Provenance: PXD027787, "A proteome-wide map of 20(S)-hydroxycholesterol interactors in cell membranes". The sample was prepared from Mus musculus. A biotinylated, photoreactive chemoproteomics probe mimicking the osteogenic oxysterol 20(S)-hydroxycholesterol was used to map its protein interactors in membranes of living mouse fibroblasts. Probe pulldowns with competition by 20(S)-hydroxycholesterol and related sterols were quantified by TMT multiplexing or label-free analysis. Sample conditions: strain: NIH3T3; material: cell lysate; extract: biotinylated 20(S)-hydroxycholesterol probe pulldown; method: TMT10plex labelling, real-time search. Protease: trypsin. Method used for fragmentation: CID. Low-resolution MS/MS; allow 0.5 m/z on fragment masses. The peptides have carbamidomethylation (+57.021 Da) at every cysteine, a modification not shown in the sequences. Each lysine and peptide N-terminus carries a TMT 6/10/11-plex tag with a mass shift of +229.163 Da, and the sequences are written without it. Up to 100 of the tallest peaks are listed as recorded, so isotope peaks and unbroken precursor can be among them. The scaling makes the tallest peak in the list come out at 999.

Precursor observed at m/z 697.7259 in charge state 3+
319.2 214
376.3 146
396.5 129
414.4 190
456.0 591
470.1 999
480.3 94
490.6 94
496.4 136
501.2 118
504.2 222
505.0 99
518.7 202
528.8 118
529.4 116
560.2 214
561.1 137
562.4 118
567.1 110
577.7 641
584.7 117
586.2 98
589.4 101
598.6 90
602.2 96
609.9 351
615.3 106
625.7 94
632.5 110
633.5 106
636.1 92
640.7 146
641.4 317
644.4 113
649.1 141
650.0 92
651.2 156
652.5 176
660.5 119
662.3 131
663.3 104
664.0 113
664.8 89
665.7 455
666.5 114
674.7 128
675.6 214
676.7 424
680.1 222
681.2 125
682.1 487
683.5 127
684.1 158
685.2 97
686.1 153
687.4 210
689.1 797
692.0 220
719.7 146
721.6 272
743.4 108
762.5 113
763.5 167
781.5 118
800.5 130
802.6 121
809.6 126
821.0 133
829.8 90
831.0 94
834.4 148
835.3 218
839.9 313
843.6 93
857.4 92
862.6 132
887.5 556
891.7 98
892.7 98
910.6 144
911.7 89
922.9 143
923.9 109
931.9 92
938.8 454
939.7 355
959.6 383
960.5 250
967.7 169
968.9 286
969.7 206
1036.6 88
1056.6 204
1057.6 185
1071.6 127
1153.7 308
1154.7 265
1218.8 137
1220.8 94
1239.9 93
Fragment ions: y3 +GSR at 319.2, y7 at 763.5, y8 +V at 862.6, y9 +P at 959.6, y9++ at 480.3, y10 +P at 1056.6, y10++ at 528.8, y11 +P at 1153.7, y11++ at 577.7, y12++ +F at 651.2, b3++ +FKG at 396.5, b4 +F at 938.8, b4++ at 470.1, b9++ at 721.6, b11++ +SE at 829.8, b12++ +D at 887.5, p-H2O+++ at 692.0, y9 isotope at 960.5, y11 isotope at 1154.7
Candidate: FKGFPPPVLSEDGSR
Posterior probability: 0.99
Chemical formula: C91[13C]8H153N21[15N]2O26 | Monoisotopic mass: 2090.1566 Da | Precursor error: -0.4 ppm | Intensity explained: 29% | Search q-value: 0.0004 | Protein: Myoferlin (Myof, Q69ZN7) | Position in protein: 1670-1684 | Taxon: Mus musculus | Neutral mass: 2090.156 Da | Residues whose order the peaks leave open: F1-G3, S10-E11, G13-R15